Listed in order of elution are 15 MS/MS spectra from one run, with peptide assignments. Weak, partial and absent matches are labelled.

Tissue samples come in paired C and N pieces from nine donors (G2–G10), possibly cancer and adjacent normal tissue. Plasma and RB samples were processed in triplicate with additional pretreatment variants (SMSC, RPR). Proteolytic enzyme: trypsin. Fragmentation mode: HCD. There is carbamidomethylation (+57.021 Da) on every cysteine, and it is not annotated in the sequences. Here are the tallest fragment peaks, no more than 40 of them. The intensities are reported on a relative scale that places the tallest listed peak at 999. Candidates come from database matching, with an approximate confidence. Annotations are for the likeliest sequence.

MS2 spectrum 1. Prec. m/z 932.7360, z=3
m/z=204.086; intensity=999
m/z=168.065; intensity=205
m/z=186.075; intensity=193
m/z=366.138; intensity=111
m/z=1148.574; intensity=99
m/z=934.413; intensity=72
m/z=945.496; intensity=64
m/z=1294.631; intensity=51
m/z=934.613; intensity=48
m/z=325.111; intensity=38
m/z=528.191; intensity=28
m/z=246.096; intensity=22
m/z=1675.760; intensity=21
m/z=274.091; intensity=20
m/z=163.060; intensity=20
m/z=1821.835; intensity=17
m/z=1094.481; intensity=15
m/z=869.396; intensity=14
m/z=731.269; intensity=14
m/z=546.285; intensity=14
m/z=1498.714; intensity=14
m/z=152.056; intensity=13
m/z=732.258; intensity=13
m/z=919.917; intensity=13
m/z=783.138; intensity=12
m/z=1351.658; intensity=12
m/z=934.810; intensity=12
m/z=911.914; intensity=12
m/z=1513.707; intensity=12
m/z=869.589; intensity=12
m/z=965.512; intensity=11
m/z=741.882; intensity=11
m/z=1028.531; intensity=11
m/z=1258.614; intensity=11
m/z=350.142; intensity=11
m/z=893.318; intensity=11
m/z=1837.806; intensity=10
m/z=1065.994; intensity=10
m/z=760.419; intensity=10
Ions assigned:
* 546.285 = y5
* 760.419 = y7
* 168.065 = ox HexNAc-2H2O
* 186.075 = ox HexNAc-H2O
* 204.086 = ox HexNAc
* 366.138 = ox HexHexNAc
* 528.191 = ox Hex2HexNAc
* 945.496 = Y0
* 1148.574 = Y1
* 1294.631 = Y1+Fuc
* 1351.658 = Y2
* 1513.707 = Y3
* 1675.760 = Y4
* 1837.806 = Y5
Best candidate: N(+1850.69)ATLAEQAK, 0.90
Theoretical neutral mass: 2795.1853 Da; Error: +0.3 ppm; Bonds covered: 2 of 8; Order not shown by the fragments: N1-A2, T3-L4, A5-K9

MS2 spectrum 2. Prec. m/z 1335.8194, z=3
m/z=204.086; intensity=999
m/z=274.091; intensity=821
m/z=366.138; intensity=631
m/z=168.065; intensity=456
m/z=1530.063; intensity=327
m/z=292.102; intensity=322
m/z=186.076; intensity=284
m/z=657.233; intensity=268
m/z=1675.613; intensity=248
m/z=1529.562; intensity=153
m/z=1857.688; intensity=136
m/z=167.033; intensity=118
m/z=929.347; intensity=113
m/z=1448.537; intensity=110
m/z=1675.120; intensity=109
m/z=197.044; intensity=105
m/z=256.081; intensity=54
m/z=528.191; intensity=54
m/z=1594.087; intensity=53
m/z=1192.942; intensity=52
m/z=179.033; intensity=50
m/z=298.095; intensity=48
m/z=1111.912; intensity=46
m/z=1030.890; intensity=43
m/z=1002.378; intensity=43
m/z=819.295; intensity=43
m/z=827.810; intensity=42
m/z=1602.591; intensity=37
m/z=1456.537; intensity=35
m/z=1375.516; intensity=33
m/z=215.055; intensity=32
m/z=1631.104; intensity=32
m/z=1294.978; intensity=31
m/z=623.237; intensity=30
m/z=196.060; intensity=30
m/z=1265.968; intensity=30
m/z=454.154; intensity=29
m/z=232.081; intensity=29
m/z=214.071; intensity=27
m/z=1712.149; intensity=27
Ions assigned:
* 623.237 = y5
* 298.095 = b2
* 214.071 = b3++
* 168.065 = ox HexNAc-2H2O
* 186.076 = ox HexNAc-H2O
* 204.086 = ox HexNAc
* 274.091 = ox NeuAc-H2O
* 292.102 = ox NeuAc
* 366.138 = ox HexHexNAc
* 528.191 = ox Hex2HexNAc
* 657.233 = ox HexHexNAcNeuAc
* 827.810 = Y0++
* 929.347 = Y1++
* 1002.378 = Y1+Fuc++
* 1030.890 = Y2++
* 1111.912 = Y3++
* 1192.942 = Y4++
* 1857.688 = Y1
Best candidate: CHEGN(+2350.83)GTFECGACR, 0.90
Theoretical neutral mass: 4004.4386 Da; Error: -0.6 ppm; Bonds covered: 3 of 13; Order not shown by the fragments: C1-H2, G4-E9, C10-R14

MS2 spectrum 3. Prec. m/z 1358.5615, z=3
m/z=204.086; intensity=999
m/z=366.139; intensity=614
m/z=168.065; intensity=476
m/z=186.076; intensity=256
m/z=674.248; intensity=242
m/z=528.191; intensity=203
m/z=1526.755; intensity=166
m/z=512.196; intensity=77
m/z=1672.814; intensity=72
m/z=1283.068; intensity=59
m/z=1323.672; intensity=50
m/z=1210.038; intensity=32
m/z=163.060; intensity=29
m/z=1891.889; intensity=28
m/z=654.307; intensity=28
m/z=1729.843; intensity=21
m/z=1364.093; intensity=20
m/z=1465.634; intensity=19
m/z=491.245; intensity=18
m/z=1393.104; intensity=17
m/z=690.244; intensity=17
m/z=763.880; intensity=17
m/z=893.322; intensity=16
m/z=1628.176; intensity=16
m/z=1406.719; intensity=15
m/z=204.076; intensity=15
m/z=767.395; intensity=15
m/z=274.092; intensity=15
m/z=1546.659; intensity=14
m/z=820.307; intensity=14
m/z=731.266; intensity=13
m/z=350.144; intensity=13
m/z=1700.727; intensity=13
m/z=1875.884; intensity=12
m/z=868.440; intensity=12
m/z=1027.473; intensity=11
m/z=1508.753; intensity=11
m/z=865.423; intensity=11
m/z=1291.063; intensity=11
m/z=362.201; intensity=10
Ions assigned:
* 362.201 = y3
* 491.245 = y4
* 654.307 = y5
* 767.395 = y6
* 868.440 = y7
* 168.065 = ox HexNAc-2H2O
* 186.076 = ox HexNAc-H2O
* 204.086 = ox HexNAc
* 366.139 = ox HexHexNAc
* 512.196 = ox HexHexNAcFuc
* 528.191 = ox Hex2HexNAc
* 763.880 = Y1++
* 865.423 = Y2++
* 1027.473 = Y4++
* 1323.672 = Y0
* 1526.755 = Y1
* 1672.814 = Y1+Fuc
* 1729.843 = Y2
* 1875.884 = Y2+Fuc
* 1891.889 = Y3
Best candidate: IVNETLYENTK, glycosylated (about 2750 Da of glycan, composition uncertain), 0.90

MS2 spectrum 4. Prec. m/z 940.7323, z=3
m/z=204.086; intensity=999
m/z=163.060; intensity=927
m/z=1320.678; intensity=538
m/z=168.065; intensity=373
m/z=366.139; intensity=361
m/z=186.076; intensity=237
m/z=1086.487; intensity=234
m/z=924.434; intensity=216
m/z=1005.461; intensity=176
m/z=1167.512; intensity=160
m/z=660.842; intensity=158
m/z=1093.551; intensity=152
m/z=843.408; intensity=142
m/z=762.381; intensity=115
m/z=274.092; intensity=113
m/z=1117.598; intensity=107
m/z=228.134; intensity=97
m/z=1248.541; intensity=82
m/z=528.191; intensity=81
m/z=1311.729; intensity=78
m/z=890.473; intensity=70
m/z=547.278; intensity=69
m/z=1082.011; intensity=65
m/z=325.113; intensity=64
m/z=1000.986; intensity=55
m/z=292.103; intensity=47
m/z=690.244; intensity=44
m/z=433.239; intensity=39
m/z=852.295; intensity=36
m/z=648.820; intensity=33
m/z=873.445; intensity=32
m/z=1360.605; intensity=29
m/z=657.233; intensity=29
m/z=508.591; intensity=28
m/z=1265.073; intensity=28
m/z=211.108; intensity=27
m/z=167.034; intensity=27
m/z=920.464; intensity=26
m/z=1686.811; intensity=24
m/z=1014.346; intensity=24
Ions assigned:
* 433.239 = y4
* 890.473 = y8
* 228.134 = b2
* 873.445 = y8-NH3
* 211.108 = b2-NH3
* 168.065 = ox HexNAc-2H2O
* 186.076 = ox HexNAc-H2O
* 204.086 = ox HexNAc
* 366.139 = ox HexHexNAc
* 508.591 = Y2+++
* 528.191 = ox Hex2HexNAc
* 660.842 = Y1++
* 762.381 = Y2++
* 843.408 = Y3++
* 924.434 = Y4++
* 1005.461 = Y5++
* 1117.598 = Y0
* 1320.678 = Y1
Best candidate: VQPFNVTQGK with an N-glycan of about 1703 Da, composition not settled, 0.90

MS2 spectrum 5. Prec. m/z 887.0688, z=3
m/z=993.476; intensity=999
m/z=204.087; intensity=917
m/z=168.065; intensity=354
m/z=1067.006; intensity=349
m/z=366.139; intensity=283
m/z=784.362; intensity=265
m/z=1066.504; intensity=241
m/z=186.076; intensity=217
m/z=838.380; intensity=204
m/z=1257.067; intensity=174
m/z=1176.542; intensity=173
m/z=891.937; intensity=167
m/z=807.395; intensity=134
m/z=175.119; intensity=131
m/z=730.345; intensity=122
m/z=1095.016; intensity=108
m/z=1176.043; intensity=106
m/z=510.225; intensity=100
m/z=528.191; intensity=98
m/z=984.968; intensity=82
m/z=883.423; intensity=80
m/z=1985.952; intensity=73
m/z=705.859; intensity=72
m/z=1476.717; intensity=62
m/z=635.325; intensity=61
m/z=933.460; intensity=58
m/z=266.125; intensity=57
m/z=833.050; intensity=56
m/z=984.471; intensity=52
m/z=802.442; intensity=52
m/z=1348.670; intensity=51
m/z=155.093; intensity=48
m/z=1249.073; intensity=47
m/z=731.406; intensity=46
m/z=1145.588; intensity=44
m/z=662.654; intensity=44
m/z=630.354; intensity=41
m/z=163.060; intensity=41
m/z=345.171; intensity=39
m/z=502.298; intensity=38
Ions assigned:
* 175.119 = y1
* 502.298 = y4
* 630.354 = y5
* 731.406 = y6
* 802.442 = y7
* 1145.588 = y10
* 705.859 = y12++
* 510.225 = b3
* 345.171 = a2
* 168.065 = ox HexNAc-2H2O
* 186.076 = ox HexNAc-H2O
* 204.087 = ox HexNAc
* 366.139 = ox HexHexNAc
* 528.191 = ox Hex2HexNAc
* 662.654 = Y1+++
* 730.345 = Y2+++
* 784.362 = Y3+++
* 838.380 = Y4+++
* 891.937 = Y0++
* 993.476 = Y1++
* 1066.504 = Y1+Fuc++
* 1095.016 = Y2++
* 1176.043 = Y3++
* 1257.067 = Y4++
* 1985.952 = Y1
* 266.125 = internal HQ
* 1067.006 = Y1+Fuc++ iso1
* 1176.542 = Y3++ iso1
Best candidate: WWHQQTN(+876.32)ATQEVVR, 0.90
Theoretical neutral mass: 2658.1821 Da; Error: +0.9 ppm; Bonds covered: 8 of 13; Order not shown by the fragments: Q5-N7, E11-V13

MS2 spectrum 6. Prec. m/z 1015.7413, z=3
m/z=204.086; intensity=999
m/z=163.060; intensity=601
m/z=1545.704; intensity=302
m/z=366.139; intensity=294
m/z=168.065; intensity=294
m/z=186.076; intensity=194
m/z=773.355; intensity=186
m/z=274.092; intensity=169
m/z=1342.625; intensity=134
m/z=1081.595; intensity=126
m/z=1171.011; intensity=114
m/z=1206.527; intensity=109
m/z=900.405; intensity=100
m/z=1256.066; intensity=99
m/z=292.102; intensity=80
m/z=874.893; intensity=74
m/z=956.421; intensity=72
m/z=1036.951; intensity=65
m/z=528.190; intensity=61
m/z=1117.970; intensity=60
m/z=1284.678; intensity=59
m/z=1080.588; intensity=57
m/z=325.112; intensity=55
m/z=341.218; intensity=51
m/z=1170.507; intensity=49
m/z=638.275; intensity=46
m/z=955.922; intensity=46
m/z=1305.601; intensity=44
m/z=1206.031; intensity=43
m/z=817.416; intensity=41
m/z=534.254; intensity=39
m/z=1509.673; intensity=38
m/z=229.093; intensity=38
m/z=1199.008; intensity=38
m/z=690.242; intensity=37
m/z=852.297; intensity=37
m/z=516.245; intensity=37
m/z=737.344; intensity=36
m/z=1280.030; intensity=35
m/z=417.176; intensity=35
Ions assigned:
* 638.275 = y5
* 737.344 = y6
* 900.405 = y7
* 229.093 = b2
* 168.065 = ox HexNAc-2H2O
* 186.076 = ox HexNAc-H2O
* 204.086 = ox HexNAc
* 366.139 = ox HexHexNAc
* 528.190 = ox Hex2HexNAc
* 773.355 = Y1++
* 874.893 = Y2++
* 955.922 = Y3++
* 1036.951 = Y4++
* 1117.970 = Y5++
* 1342.625 = Y0
* 1545.704 = Y1
* 956.421 = Y3++ iso1
Best candidate: NNTIYVDNFDK with an N-glycan of about 1703 Da, composition not settled, 0.90

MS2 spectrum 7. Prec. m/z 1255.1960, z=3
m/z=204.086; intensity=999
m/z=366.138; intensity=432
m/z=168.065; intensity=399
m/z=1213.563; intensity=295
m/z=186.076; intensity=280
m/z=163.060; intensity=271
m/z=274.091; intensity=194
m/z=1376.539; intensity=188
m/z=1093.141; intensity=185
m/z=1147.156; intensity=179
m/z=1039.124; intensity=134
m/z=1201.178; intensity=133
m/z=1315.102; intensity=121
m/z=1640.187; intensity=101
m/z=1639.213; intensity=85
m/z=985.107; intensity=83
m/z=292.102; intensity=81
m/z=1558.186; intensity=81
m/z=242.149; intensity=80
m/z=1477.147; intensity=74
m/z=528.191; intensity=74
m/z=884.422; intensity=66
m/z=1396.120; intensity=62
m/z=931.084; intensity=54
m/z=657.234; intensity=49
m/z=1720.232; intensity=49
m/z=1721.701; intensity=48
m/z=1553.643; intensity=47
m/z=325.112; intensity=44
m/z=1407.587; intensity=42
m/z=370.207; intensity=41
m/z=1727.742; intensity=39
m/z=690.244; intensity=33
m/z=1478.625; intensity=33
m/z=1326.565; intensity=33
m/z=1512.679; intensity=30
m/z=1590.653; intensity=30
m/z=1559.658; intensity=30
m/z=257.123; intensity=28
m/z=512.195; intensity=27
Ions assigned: no ion series assigned
Best candidate: not identified

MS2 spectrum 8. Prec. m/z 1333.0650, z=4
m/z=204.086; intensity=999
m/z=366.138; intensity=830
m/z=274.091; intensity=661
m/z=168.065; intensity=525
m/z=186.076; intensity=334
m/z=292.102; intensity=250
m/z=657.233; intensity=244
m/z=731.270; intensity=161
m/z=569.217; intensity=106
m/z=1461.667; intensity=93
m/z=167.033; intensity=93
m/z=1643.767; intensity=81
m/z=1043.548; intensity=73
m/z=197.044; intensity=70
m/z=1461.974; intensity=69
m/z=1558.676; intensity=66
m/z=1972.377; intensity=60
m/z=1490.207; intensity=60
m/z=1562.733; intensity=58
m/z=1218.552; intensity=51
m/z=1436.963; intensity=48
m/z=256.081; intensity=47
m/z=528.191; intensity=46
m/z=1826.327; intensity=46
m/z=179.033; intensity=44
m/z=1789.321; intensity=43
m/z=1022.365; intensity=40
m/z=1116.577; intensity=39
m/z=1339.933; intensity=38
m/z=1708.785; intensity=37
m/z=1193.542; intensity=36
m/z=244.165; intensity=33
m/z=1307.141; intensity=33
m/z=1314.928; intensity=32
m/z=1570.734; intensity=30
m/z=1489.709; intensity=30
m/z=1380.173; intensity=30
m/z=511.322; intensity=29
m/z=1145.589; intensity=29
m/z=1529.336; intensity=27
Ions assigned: no ion series assigned
Best candidate: unidentified

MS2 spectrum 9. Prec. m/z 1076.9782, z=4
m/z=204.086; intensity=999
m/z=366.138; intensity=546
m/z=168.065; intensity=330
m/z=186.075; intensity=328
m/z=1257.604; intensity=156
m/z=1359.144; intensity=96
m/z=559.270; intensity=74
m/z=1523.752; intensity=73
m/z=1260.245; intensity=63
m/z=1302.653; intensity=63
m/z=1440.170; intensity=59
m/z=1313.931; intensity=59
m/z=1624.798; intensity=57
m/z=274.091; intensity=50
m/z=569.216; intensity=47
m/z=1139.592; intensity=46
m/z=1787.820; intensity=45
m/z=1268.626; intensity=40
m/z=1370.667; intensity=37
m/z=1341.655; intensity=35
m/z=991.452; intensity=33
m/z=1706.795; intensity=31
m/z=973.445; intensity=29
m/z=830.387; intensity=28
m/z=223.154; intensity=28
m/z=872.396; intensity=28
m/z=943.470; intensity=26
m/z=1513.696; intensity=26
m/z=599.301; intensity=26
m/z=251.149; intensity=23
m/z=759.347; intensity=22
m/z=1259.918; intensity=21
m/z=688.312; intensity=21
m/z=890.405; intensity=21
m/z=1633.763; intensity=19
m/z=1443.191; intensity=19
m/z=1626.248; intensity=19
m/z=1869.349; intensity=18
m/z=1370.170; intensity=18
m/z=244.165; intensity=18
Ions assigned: no ion series assigned
Best candidate: no confident match

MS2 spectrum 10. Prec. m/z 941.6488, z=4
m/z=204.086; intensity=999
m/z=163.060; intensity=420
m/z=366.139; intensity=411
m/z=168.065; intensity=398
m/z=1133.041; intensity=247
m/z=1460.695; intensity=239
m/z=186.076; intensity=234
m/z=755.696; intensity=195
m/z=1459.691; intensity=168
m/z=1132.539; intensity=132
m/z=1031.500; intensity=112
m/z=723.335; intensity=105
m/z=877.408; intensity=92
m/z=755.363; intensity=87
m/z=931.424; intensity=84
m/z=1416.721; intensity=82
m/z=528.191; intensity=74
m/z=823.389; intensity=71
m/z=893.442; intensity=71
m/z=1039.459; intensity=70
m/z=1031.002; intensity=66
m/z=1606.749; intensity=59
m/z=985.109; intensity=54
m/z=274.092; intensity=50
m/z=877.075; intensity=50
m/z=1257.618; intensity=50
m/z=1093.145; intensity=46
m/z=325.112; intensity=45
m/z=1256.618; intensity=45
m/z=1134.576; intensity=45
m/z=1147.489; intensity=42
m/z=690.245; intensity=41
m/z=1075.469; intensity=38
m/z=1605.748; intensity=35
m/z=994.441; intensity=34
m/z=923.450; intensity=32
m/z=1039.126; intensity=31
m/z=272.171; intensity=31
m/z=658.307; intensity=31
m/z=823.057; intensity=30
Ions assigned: no ion series assigned
Best candidate: no reliable match

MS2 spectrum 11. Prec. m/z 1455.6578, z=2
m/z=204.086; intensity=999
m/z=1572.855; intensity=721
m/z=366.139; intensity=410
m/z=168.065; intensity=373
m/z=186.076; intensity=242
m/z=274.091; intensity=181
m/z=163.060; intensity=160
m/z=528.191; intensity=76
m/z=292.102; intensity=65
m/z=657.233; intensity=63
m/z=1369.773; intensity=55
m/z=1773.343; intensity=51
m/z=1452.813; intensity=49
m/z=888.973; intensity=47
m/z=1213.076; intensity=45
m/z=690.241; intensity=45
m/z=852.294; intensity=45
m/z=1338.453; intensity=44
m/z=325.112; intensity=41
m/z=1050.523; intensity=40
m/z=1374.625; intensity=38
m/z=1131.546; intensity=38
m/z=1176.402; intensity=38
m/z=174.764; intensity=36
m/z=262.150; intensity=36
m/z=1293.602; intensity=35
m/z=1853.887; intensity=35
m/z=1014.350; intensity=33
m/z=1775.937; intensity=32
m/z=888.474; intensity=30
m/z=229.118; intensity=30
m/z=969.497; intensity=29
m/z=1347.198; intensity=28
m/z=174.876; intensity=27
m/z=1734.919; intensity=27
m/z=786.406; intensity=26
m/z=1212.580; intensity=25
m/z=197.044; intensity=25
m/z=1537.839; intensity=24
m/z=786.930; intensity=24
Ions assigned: no ion series assigned
Best candidate: no reliable match

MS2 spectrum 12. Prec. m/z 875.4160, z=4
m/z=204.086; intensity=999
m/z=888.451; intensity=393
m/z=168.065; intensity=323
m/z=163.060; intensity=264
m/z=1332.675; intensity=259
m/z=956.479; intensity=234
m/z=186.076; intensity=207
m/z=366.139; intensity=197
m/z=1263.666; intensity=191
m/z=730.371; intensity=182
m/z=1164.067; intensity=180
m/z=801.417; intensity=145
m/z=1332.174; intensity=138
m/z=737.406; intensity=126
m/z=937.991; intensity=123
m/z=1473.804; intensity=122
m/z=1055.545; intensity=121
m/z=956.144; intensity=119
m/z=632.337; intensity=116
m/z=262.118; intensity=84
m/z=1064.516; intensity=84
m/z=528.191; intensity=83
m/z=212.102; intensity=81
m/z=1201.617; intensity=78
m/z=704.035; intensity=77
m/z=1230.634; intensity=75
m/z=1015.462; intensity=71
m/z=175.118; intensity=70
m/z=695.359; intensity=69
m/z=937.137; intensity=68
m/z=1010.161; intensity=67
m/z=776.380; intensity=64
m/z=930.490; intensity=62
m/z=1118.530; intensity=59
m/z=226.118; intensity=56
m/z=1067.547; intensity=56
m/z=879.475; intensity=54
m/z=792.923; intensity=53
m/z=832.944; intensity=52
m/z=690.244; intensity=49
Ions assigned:
* 175.118 = y1
* 730.371 = y6
* 930.490 = y8
* 1067.547 = y9
* 1263.666 = y11
* 632.337 = y11++
* 1473.804 = y13
* 737.406 = y13++
* 937.991 = y16++
* 262.118 = b2
* 792.923 = y14-NH3++
* 168.065 = ox HexNAc-2H2O
* 186.076 = ox HexNAc-H2O
* 204.086 = ox HexNAc
* 366.139 = ox HexHexNAc
* 528.191 = ox Hex2HexNAc
* 888.451 = Y1+++
* 937.137 = Y1+Fuc+++
* 956.144 = Y2+++
* 1010.161 = Y3+++
* 1230.634 = Y0++
* 1332.174 = Y1++
* 212.102 = internal NP
* 226.118 = internal QP
* 956.479 = Y2+++ iso1
* 1332.675 = Y1++ iso1
Best candidate: FNPN(+1038.38)ISWQPIPVHTVPITEDR, 0.90
Theoretical neutral mass: 3497.6349 Da; Error: +0.0 ppm; Bonds covered: 8 of 20; Order not shown by the fragments: F1-N2, P3-I5, S6-Q8, P9-I10, P11-V12, T14-V15, P16-D20

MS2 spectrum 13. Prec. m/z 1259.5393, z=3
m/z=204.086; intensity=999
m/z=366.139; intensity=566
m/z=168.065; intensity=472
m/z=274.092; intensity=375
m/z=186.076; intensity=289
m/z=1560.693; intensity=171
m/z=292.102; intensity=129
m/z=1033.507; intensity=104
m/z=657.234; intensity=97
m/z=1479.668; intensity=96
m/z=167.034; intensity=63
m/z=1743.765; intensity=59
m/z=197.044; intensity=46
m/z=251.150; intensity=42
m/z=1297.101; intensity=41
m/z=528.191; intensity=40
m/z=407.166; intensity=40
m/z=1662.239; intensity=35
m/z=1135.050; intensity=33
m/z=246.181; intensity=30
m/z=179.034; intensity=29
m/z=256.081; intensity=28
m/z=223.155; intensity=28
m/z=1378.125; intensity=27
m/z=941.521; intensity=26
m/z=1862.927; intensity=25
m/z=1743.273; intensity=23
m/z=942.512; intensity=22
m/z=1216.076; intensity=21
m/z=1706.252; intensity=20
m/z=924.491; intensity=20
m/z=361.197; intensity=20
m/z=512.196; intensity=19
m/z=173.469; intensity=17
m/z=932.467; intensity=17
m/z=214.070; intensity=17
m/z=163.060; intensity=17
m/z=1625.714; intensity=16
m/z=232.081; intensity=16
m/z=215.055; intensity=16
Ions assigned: no ion series assigned
Best candidate: no reliable match

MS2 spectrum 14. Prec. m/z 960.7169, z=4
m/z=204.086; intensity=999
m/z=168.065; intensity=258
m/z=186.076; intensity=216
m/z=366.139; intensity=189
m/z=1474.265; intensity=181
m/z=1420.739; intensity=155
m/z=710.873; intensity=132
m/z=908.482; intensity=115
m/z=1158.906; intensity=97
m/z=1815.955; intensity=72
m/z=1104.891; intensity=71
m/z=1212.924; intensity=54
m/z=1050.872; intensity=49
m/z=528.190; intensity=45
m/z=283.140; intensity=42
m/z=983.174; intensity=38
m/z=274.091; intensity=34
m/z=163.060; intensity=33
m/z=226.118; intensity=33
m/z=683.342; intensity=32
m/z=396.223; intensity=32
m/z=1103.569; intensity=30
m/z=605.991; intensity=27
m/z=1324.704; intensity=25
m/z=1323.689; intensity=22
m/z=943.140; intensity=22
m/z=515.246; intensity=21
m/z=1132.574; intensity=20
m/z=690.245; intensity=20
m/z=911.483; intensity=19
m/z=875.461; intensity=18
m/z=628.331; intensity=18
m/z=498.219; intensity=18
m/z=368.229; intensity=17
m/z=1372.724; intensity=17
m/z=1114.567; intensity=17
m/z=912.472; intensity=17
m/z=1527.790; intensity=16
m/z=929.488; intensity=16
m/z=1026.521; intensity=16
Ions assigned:
* 683.342 = y6
* 1026.521 = y9
* 1323.689 = y12
* 1420.739 = y13
* 710.873 = y13++
* 1815.955 = y17
* 908.482 = y17++
* 605.991 = y17+++
* 515.246 = b5
* 628.331 = b6
* 929.488 = b9
* 1324.704 = b13
* 498.219 = b5-NH3
* 911.483 = b9-H2O
* 912.472 = b9-NH3
* 168.065 = ox HexNAc-2H2O
* 186.076 = ox HexNAc-H2O
* 204.086 = ox HexNAc
* 366.139 = ox HexHexNAc
* 528.190 = ox Hex2HexNAc
* 983.174 = Y1+++
* 1050.872 = Y2+++
* 1104.891 = Y3+++
* 1158.906 = Y4+++
* 1212.924 = Y5+++
* 1372.724 = Y0++
* 1474.265 = Y1++
* 226.118 = internal PQ
* 283.140 = internal PQG
* 396.223 = internal IPQG
Best candidate: IADTNITSIPQGLPPSLTELHLDGNK with an N-glycan of about 1095 Da, composition not settled, 0.90

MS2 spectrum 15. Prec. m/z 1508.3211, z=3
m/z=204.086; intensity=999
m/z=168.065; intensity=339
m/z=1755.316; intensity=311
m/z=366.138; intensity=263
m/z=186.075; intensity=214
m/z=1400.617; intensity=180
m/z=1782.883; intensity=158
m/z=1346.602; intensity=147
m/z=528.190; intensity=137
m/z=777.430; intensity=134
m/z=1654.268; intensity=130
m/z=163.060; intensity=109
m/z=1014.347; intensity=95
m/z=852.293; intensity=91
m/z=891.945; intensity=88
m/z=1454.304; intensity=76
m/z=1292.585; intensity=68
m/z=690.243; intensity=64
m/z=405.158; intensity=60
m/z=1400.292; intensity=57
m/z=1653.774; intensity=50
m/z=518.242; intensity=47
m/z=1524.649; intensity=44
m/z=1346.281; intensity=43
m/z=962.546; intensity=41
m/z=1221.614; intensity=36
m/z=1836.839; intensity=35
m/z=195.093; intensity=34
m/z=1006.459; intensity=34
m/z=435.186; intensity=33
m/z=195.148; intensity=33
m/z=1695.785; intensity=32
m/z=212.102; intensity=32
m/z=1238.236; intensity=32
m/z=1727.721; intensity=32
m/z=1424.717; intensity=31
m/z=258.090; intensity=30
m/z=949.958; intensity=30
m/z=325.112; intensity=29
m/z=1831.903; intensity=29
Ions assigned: no ion series assigned
Best candidate: none found